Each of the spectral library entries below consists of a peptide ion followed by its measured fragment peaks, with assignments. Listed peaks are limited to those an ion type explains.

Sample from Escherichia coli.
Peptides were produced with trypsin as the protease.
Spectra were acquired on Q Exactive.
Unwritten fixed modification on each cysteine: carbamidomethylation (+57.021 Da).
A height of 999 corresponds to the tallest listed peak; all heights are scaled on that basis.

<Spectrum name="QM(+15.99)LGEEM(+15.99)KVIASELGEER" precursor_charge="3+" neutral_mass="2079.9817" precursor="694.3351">
<moz>175.119 217.082 259.074 276.102 304.161 490.226 603.310 732.355 819.384 890.422 1003.503 1102.576</moz>
<ab>209 121 144 177 177 92 295 263 572 999 663 137</ab>
<annotation>"y1" "int(SE)" "b2-NH3" "b2" "y2" "y4" "y5" "y6" "y7" "y8" "y9" "y10"</annotation>
</Spectrum>
Confidence: almost certain

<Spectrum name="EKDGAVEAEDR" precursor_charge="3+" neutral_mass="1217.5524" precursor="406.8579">
<moz>102.055 112.087 158.092 173.056 173.092 175.119 183.077 201.087 240.134 244.093 258.145 290.146 355.161 401.177 419.189 465.210 483.220 490.226 501.231 582.288 601.258 619.269</moz>
<ab>501 91 175 181 105 687 148 110 262 270 122 595 152 139 335 156 314 999 88 107 329 531</ab>
<annotation>"a1" "immonium R-NH3" "y1-NH3" "int(DG)" "int(EA-CO)" "y1" "int(EA-H2O)" "int(EA)" "b2-H2O" "int(DGA)" "b2" "y2" "b3-H2O" "y3-H2O" "y3" "b9++" "b5-H2O" "y4" "b5" "b6-H2O" "y5-H2O" "y5"</annotation>
</Spectrum>
Confidence: almost certain